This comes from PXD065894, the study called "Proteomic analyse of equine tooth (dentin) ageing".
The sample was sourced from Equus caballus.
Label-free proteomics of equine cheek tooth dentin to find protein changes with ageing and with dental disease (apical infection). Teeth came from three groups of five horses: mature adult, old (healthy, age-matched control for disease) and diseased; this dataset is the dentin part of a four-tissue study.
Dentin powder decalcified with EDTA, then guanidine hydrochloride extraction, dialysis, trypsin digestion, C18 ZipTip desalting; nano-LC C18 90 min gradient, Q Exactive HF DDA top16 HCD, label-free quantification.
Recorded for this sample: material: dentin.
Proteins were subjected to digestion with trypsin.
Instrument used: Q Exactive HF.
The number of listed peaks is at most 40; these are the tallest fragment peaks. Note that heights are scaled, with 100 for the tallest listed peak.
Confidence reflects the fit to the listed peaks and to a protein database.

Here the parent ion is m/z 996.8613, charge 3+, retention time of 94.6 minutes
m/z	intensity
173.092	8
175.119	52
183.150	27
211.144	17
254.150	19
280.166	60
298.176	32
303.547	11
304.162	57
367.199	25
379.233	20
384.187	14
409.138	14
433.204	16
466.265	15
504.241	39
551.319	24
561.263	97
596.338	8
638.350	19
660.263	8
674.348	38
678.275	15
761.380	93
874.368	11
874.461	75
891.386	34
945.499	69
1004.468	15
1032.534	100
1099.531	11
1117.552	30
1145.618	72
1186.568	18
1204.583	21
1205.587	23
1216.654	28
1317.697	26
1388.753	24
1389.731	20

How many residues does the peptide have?
It contains 30 residues.

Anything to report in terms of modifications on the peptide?
Yes. Modification list: oxidation on M3 and deamidation on Q29.

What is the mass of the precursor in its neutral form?
Taking the proton mass 1.00728 off the m/z and then multiplying by 3 gives 2987.562 Da.

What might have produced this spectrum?
SSM(+15.99)SPTANVLLSPLSVATALSALSLGAEQ(+0.98)R (strong)

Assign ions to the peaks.
175.119 is y1; 304.162 is y2; 433.204 is y3; 504.241 is y4; 561.263 is y5; 674.348 is y6; 761.380 is y7; 874.461 is y8; 945.499 is y9; 1032.534 is y10; 1145.618 is y11; 1216.654 is y12; 1317.697 is y13; 409.138 is b4; 678.275 is b7; 891.386 is b9; 1004.468 is b10; 1117.552 is b11; 1204.583 is b12; 660.263 is b7-H2O; 874.368 is b9-NH3; 1186.568 is b12-H2O; 173.092 is internal TA; 183.150 is internal PL-CO; 211.144 is internal PL; 280.166 is internal LSP-H2O; 298.176 is internal LSP; 384.187 is internal PTAN; 596.338 is internal PTANVL; 1205.587 is b12 isotope